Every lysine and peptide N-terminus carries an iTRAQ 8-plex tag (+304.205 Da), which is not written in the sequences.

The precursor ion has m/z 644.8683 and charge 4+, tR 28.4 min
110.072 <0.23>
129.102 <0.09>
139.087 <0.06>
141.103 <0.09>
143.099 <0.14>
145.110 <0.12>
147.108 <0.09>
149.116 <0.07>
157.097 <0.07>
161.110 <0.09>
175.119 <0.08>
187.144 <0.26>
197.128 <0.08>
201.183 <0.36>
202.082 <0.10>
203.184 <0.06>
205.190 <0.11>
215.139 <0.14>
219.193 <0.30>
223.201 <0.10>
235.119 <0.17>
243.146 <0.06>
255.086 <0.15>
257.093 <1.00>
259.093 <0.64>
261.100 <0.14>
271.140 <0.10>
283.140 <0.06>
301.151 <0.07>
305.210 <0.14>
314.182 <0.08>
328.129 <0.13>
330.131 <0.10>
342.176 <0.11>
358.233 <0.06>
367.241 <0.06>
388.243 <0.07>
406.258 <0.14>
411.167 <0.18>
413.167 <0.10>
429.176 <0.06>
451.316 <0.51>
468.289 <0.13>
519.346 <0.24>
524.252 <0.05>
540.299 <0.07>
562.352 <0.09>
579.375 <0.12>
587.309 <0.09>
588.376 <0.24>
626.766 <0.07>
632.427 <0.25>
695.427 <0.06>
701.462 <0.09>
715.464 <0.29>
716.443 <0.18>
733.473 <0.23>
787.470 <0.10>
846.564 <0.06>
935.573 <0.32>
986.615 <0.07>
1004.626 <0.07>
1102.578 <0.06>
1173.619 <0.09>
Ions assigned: y1 +K 451.316, y2 +Q 579.375, y3 +H 716.443, y4 +A 787.470, y7 +DAE 1102.578, y8 +A 1173.619, y8^2+ 587.309, b1 +T 406.258, b2 +L 519.346, b3 +L 632.427, b4 +T 733.473, b5 +L 846.564, b7 +TG 1004.626, y2-17 562.352, b4-18 715.464, b7-18 986.615, int(GVN) 271.140, int(VNS-18) 283.140, int(VNS) 301.151, immonium H 110.072, whole tag 305.210
Top hit: TLLTLTGVNSVADAEAHQK
Assignment confidence: 99%
PTMs: only the fixed ones; Precursor error: +0.4 ppm; Taxon: Acanthochromis polyacanthus

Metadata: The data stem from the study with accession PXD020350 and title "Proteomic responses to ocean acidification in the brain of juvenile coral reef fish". organism=Acanthochromis polyacanthus. The sample: material: whole brain; time: juvenile, 5 weeks old; extract: protein, tryptic peptides, SCX fractionated; mixed channels: control and elevated CO2 (short-term, long-term, inter-generational) for sensitive and tolerant parental phenotypes. Protease for the digest: trypsin. Run on Q Exactive HF.